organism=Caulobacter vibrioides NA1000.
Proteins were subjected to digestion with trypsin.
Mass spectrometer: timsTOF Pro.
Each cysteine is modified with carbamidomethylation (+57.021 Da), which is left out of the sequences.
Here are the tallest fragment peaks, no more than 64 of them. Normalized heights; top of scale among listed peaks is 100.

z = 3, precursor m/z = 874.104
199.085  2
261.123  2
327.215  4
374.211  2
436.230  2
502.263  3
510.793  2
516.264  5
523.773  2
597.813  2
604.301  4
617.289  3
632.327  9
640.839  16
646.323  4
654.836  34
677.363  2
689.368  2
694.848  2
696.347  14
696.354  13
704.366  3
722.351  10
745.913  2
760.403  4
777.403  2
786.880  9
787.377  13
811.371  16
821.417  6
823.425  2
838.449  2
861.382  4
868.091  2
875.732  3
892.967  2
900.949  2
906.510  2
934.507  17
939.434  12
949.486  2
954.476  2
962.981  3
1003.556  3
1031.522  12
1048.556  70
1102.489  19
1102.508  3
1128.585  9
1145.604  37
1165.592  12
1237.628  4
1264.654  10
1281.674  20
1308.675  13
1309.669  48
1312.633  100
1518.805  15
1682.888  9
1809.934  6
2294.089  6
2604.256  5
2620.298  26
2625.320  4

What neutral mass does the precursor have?
In daltons, 2619.290, from (m/z − 1.00728) × 3.

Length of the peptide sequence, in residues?
Peptide length = 22 residues.

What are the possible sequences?
- VARPGPQDLNPYPIYQDPYNFR: 0.99

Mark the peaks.
436.230 is y3 +NFR | 696.347 is y5 +PY | 811.371 is y6 +D | 939.434 is y7 +Q | 1102.489 is y8 +Y | 1312.633 is y10 +PI | 786.880 is y12++ +PY | 2294.089 is y19 | 327.215 is b3 +VAR | 821.417 is b8 | 934.507 is b9 +L | 1048.556 is b10 +N | 1145.604 is b11 +P | 1308.675 is b12 +Y | 654.836 is b12++ | 1518.805 is b14 +PI | 1809.934 is b16 +YQ | 962.981 is b17++ +D | 689.368 is b7-NH3 | 1031.522 is b10-NH3 | 516.264 is b10-NH3++ | 1128.585 is b11-NH3 | 646.323 is b12-NH3++ | 694.848 is b13-NH3++ | 954.476 is b17-NH3++ | 906.510 is a9 | 868.091 is prec-H2O+++ | 2620.298 is prec | 261.123 is internal PY | 502.263 is internal PIYQ | 617.289 is internal PIYQD | 787.377 is y12++ 13C

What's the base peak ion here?
Peak m/z 1312.633 -> y10: the last 10 residues (PIYQDPYNFR), charge 1+.